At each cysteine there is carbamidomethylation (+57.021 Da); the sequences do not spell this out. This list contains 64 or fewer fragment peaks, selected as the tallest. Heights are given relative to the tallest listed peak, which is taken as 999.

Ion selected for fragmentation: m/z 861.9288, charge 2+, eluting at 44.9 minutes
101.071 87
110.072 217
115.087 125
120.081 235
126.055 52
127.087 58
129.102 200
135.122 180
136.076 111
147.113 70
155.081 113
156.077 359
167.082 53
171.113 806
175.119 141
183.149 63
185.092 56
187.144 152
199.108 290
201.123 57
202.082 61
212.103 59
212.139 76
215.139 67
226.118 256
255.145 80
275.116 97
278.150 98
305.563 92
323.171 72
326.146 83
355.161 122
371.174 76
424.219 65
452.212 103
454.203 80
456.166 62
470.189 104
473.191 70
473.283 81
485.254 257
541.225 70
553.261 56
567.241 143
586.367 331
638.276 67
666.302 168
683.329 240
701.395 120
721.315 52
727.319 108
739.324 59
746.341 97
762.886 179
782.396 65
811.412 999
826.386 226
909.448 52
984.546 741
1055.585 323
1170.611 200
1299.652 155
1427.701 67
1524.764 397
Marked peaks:
175.12 y1 +R
473.28 y4 +ANI
586.37 y5 +I
701.40 y6 +D
984.55 y9 +PSV
1055.59 y10 +A
1170.61 y11 +D
1299.65 y12 +E
1427.70 y13 +Q
1524.76 y14 +P
762.89 y14^2
811.41 y15^2 +P
199.11 b2 +TP
424.22 b4 +PQ
553.26 b5 +E
739.32 b7 +DA
278.15 b3-H2O
721.32 b7-H2O
171.11 a2
167.08 internal PS-H2O
185.09 internal PS
226.12 internal PQ
323.17 internal PPQ
355.16 internal PQE
452.21 internal PPQE
470.19 internal PQED
541.23 internal PQEDA
567.24 internal PPQED
638.28 internal PPQEDA
101.07 immonium Q
Hits:
* TPPQEDAPSVDIANIR	very likely
Modified residues: none
Chemical formula: C73H119N21O27
Precursor error: -8.9 ppm
From protein: Transketolase (Tkt, P40142)
Location: 287-302
Organism: Mus musculus

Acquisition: The sample was taken from Mus musculus. Bone/cartilage: DTT/IAA, 4 M GuHCl, trypsin; plasma and cryomilled skin: urea/SDS extraction, methanol/chloroform precipitation, trypsin; C18 SPE. Nano-LC (50 cm EASY-Spray, 60 min gradient) on Orbitrap Fusion Lumos or Q Exactive HF. Sample conditions: treatment: pulsed SILAC heavy lysine diet. Digestion: trypsin. Precursor fragmentation: HCD.